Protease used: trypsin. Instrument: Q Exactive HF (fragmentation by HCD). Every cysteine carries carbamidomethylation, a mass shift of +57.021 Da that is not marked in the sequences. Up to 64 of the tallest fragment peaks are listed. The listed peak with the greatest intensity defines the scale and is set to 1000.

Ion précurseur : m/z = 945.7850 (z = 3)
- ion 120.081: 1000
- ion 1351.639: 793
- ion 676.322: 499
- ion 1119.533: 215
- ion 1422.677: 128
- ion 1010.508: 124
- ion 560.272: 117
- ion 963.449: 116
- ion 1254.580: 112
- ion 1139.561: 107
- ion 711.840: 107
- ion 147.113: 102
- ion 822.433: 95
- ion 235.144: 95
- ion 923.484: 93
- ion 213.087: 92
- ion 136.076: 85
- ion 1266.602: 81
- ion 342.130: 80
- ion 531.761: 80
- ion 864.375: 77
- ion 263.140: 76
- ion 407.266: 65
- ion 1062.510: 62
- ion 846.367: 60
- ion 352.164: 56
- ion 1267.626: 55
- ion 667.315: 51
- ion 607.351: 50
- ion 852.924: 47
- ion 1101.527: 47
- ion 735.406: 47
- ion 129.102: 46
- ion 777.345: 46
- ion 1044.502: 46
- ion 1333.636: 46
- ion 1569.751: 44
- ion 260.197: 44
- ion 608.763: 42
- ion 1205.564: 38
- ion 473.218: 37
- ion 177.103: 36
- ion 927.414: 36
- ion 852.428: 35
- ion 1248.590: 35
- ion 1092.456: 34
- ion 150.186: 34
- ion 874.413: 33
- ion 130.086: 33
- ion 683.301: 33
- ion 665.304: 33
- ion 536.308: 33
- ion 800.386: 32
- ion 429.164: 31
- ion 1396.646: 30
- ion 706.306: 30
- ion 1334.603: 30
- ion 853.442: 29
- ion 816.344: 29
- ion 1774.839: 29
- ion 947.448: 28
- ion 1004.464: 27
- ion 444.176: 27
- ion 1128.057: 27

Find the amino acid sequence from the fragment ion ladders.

Neutral mass 2834.333 Da (precursor m/z 945.7850, 3+).

For the y series, read from the C-terminus and start from water plus a proton (19.018):
y1 147.113: +128.095 = K
y2 260.197: +113.084 = L/I
y3 407.266: +147.069 = F
y4 536.308: +129.042 = E
y5 607.351: +71.043 = A
y6 735.406: +128.055 = Q
y7 822.433: +87.027 = S
y8 923.484: +101.051 = T
y9 1010.508: +87.024 = S
y10 1139.561: +129.053 = E
y11 1254.580: +115.019 = D
y12 1351.639: +97.059 = P
y13 1422.677: +71.038 = A
y14 1569.751: +147.074 = F
From the last y ion up to MH+: 1265.59 = unidentified residues

The b ladder begins at 1.007 (a proton) and is read from the N-terminus:
b2 263.140: +262.133 = possibly V + Y (order not shown)
b ion 706.306: +443.166 = unidentified residues
b ion 777.345: +71.039 = A
b ion 864.375: +87.030 = S
b ion 963.449: +99.074 = V
b ion 1062.510: +99.061 = V
b ion 1119.533: +57.023 = G
b ion 1266.602: +147.069 = F

Result: {262.133}{443.166}ASVVGFFAPDESTSQAEFLK, incomplete where a mass is shown. I and L are not distinguished.

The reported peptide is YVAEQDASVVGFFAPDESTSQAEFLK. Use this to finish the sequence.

262.133 Da is YV, whose residues add up to 262.132.
443.166 Da is AEQD, whose residues add up to 443.165.
Its calculated mass is 2834.329 Da, and the precursor gives 2834.333.

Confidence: almost certain
Explained peaks:
120.081,imm(F)
129.102,y1-H2O
130.086,y1-NH3
136.076,imm(Y)
147.113,y1
213.087,int PD
235.144,a2
260.197,y2
263.140,b2
342.130,int PDE
352.164,int GFF
407.266,y3
429.164,int PDES
444.176,int AEQD
536.308,y4
607.351,y5
667.315,y12-H2O(2+)
676.322,y12(2+)
706.306,b6
711.840,y13(2+)
735.406,y6
777.345,b7
822.433,y7
846.367,b8-H2O
864.375,b8
923.484,y8
963.449,b9
1010.508,y9
1044.502,b10-H2O
1062.510,b10
1101.527,b11-H2O
1119.533,b11
1139.561,y10
1248.590,b12-H2O
1254.580,y11
1266.602,b12
1333.636,y12-H2O
1334.603,y12-NH3
1351.639,y12
1396.646,b13-NH3
1422.677,y13
1569.751,y14